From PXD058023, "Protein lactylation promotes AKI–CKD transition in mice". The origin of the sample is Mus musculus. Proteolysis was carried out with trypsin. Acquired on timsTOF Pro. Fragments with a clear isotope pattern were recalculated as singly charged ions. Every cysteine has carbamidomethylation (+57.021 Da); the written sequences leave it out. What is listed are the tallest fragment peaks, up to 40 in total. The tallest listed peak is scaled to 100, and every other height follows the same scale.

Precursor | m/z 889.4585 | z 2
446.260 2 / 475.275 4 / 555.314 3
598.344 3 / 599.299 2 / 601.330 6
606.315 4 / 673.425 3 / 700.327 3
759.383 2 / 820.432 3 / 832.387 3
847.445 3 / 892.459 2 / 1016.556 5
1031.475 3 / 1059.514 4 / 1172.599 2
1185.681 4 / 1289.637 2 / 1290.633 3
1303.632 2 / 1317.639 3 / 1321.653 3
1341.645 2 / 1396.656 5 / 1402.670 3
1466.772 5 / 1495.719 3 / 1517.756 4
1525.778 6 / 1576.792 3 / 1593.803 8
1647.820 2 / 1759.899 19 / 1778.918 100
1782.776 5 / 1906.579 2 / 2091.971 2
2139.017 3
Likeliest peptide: VQPIYGGTNEIMK[+86.0368]EL (confidence 40%) / anything else (confidence 60%)
Peaks accounted for: 475.275 y3, 606.315 y4, 601.330 b5, 1059.514 b10, 1172.599 b11, 1303.632 b12, 1517.756 b13, 759.383 b13++